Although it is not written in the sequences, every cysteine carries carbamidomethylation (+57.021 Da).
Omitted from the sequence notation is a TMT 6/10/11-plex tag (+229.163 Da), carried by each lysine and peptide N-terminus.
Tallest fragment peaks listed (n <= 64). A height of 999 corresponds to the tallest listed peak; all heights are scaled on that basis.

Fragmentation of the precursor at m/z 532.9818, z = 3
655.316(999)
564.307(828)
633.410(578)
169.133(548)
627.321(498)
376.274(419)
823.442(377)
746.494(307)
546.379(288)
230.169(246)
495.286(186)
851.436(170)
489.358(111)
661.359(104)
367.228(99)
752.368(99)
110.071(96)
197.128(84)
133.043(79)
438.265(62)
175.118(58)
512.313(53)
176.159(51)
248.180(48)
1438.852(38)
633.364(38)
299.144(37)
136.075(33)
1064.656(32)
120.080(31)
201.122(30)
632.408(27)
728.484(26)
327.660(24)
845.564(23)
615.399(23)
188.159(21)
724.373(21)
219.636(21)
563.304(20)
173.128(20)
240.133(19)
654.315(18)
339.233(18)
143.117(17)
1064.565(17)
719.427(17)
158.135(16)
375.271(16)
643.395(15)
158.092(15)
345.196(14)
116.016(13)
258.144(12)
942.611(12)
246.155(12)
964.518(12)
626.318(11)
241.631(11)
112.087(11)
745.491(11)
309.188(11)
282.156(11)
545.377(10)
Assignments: 110.071 (H immonium), 133.043 (C(cam) immonium), 169.133 (int. PV-CO), 173.128 (int. LS-CO), 197.128 (int. PV), 201.122 (int. LS), 219.636 (b2++), 230.169 (tag ion), 240.133 (int. LSG-H2O), 258.144 (int. LSG), 339.233 (a1), 367.228 (b1), 376.274 (y1), 438.265 (b2), 489.358 (y2), 495.286 (b3), 546.379 (y3), 615.399 (y4-H2O), 627.321 (a4), 633.410 (y4), 655.316 (b4), 724.373 (a5), 728.484 (y5-H2O), 746.494 (y5), 752.368 (b5), 823.442 (a6), 845.564 (y6), 851.436 (b6), 942.611 (y7), 964.518 (b7)
Leading candidate: HAGCPVLSGIK (0.99)
Modifications: only the fixed ones | Chemical formula: C65[13C]8H123N17[15N]2O18S | Theoretical neutral mass: 1595.9223 Da | Mass error: +0.8 ppm | Explained intensity: 76% | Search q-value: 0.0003 | Protein: procollagen-proline 4-dioxygenase (NEMVEDRAFT_v1g240032, A7RQV7) | Precursor neutral mass: 1595.924 Da | Order not shown by the fragments: none

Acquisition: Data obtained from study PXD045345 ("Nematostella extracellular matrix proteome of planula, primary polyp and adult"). Organism of origin: Nematostella vectensis. The study defines the extracellular matrix proteome (matrisome) of the sea anemone Nematostella vectensis and how it changes across life stages. Decellularized mesoglea from planula larvae (3 dpf), primary polyps (10 dpf) and adults was analysed in biological triplicates by TMT9plex quantitative proteomics with high pH fractionation. Recorded for this sample: material: decellularized mesoglea (extracellular matrix). The proteins had been digested by trypsin. Instrument | Q Exactive.